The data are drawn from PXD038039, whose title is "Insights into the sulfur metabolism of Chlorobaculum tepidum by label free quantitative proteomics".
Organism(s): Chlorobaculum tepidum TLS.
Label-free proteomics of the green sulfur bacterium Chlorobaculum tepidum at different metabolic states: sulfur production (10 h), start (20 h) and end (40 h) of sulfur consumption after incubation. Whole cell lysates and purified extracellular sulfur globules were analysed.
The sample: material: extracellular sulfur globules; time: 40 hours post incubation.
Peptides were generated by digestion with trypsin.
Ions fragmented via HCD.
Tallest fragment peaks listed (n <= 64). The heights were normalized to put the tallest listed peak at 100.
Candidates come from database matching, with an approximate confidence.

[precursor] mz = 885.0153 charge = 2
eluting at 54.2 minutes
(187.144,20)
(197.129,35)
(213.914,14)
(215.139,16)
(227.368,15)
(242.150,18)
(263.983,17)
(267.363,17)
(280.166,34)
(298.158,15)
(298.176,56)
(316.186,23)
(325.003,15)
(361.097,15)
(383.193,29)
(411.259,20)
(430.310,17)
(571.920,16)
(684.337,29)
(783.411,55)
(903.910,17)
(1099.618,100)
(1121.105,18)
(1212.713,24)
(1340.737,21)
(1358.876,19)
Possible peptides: {"LTTIQIPVDAIGMVIGK": "90%"}
Chemical formula: C80H141N19O23S
Precursor mass error: -0.4 ppm
Share of listed intensity explained: 47%
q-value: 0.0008
Organism: Chlorobaculum tepidum
Residues the ladder does not order: L1-T2, I4-I6, P7-K17
Ion assignments:
y11: 1099.618
b2: 215.139
b3: 316.186
b2-H2O: 197.129
b3-H2O: 298.176
b4-H2O: 411.259
a2: 187.144
int. IQ: 242.150
int. PVDA: 383.193